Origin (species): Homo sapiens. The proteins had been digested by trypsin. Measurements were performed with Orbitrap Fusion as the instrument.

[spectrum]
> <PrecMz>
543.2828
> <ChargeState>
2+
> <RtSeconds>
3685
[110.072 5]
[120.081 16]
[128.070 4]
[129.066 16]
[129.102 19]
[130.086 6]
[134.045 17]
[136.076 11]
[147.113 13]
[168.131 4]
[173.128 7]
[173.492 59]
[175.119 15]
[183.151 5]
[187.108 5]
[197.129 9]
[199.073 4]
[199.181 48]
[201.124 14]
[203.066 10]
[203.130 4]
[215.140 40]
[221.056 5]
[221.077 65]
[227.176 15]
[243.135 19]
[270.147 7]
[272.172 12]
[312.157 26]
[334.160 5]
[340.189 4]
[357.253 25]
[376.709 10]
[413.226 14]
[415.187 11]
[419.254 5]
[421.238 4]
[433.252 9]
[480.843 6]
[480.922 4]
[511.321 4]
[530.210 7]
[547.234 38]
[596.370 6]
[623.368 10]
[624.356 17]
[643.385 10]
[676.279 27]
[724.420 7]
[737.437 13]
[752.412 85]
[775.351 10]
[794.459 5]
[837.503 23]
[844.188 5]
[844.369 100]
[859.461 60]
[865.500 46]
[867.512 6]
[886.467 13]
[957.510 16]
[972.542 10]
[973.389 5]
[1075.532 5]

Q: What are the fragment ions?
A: 134.045 = y_1 +D, 221.077 = y_2 +S, 334.160 = y_3 +L, 886.467 = y_8, 957.510 = y_9 +A, 129.066 = b_2 +GA, 413.226 = b_5 +AGR, 623.368 = b_7 +PL, 752.412 = b_8 +E, 376.709 = b_8++, 865.500 = b_9 +L, 433.252 = b_9++, 203.066 = y_2-H2O, 724.420 = a_8, 837.503 = a_9, 340.189 = int(PLE)

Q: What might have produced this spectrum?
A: GAAGRPLELSD
Confidence: almost certain, 99%
Lower-ranked matches: none close